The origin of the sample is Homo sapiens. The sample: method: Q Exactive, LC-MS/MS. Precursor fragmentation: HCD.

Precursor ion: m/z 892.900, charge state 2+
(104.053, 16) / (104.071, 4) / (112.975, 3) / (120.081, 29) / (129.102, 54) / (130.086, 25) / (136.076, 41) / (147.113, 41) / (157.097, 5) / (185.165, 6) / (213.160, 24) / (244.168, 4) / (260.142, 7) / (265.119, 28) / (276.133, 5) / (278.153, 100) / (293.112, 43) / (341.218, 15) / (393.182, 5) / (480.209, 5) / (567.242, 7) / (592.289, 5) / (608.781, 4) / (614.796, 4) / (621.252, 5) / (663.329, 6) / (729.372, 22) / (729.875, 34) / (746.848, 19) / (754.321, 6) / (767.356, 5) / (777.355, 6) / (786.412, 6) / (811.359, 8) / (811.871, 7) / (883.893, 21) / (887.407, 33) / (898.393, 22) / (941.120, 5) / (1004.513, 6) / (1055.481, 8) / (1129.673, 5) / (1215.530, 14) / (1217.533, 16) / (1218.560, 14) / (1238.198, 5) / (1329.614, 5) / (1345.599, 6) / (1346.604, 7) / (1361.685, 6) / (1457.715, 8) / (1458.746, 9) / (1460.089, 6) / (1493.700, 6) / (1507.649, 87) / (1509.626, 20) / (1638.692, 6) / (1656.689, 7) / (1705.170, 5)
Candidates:
1. YEFQYRPSFSSDMK - confident, 99%
Molecular formula: C81H113N19O25S; Theoretical neutral mass: 1783.7876 Da; Bond coverage: 9 of 13; Source protein: Liver carboxylesterase 1 (CES1, P23141); Location: 447-460; Protein's organism: Homo sapiens; Measured neutral mass: 1783.785 Da
Fragment ions: 104.053: Imm-M | 120.081: Imm-F | 129.102: y1-H2O | 130.086: y1-NH3 | 136.076: Imm-Y | 147.113: y1 | 260.142: y2-H2O | 265.119: a2 | 276.133: int. FQ | 278.153: y2 | 293.112: b2 | 393.182: y3 | 480.209: y4 | 567.242: y5 | 621.252: int. PSFSSD | 746.848: y12(2+) | 754.321: b12(2+) | 811.359: y13(2+) | 883.893: prec-H2O(2+) | 887.407: b6 | 898.393: y8 | 1218.560: b9 | 1345.599: y11 | 1346.604: y11 13C | 1507.649: b12 | 1638.692: b13